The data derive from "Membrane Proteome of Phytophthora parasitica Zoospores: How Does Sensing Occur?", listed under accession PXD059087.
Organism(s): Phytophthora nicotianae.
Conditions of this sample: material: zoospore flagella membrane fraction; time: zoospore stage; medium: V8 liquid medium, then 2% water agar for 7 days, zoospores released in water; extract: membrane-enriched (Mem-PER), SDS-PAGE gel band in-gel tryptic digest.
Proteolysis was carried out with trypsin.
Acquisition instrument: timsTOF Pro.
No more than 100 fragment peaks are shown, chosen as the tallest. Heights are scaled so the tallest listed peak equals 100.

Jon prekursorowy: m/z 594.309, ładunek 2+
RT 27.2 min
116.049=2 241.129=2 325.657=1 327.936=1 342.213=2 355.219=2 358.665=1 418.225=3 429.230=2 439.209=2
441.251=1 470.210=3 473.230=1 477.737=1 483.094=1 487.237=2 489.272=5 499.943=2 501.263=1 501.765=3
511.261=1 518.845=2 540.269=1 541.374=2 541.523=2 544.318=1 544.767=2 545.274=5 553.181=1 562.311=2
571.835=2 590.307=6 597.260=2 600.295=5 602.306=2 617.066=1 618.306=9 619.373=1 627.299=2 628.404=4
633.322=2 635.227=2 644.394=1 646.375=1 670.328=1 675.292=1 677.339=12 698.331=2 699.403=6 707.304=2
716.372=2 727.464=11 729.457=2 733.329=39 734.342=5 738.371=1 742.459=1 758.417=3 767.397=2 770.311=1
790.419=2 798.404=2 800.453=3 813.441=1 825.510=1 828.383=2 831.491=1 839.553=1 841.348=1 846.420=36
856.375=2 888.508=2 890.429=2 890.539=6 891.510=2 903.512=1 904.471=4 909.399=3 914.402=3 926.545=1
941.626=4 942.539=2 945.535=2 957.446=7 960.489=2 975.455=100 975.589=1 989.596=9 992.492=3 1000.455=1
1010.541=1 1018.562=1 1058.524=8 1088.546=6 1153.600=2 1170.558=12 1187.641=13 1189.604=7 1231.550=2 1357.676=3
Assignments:
* 544.767 = y8++
* 600.295 = y4-H2O
* 618.306 = y4
* 733.329 = y5
* 846.420 = y6
* 957.446 = y7-H2O
* 975.455 = y7
* 1088.546 = y8
Peptide: VIELDEQWR (prob. 0.95)
Elemental formula: C53H82N14O17
Intensity explained: 45%
Bonds covered: 5 of 8